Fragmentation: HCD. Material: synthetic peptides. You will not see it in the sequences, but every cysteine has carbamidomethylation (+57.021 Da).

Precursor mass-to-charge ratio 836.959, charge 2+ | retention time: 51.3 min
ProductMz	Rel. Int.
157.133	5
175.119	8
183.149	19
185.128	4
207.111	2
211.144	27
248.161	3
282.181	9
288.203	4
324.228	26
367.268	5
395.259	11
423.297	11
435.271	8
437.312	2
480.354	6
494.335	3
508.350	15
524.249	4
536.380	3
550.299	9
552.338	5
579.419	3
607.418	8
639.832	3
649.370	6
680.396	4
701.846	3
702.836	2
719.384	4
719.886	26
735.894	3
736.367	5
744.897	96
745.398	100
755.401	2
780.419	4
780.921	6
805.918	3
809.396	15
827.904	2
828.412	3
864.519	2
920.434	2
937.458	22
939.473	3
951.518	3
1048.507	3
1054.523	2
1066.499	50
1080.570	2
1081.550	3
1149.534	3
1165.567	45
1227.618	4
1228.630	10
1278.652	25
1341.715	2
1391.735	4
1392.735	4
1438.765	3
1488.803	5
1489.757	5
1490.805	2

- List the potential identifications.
  LAPLLVEQCVDFIR
Chance of being right: 99%

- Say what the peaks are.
  a(2) 157.133, y(1) 175.119, int. PL-CO 183.149, b(2) 185.128, int. PL 211.144, b(3) 282.181, y(2) 288.203, int. PLL 324.228, int. PLLV 423.297, y(3) 435.271, a(5) 480.354, b(5) 508.350, y(4) 550.299, int. PLLVE 552.338, a(6) 579.419, b(6) 607.418, y(10)++ 639.832, y(5) 649.370, int. PLLVEQ 680.396, y(12)-H2O++ 735.894, y(12)++ 744.897, y(12)++ 13C 745.398, y(13)++ 780.419, y(13)++ 13C 780.921, y(6) 809.396, b(8) 864.519, y(7)-NH3 920.434, y(7) 937.458, y(8) 1066.499, y(9) 1165.567, y(10) 1278.652, y(11) 1391.735, y(11) 13C 1392.735

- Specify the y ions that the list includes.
  y1, y2, y3, y4, y5, y6, y7, y8, y9, y10, y11, y12 and y13.

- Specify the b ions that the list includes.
  b2, b3, b5, b6 and b8.

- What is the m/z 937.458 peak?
  The annotation at m/z 937.458 is y(7), which stands for the last 7 residues (QCVDFIR), charge 1+.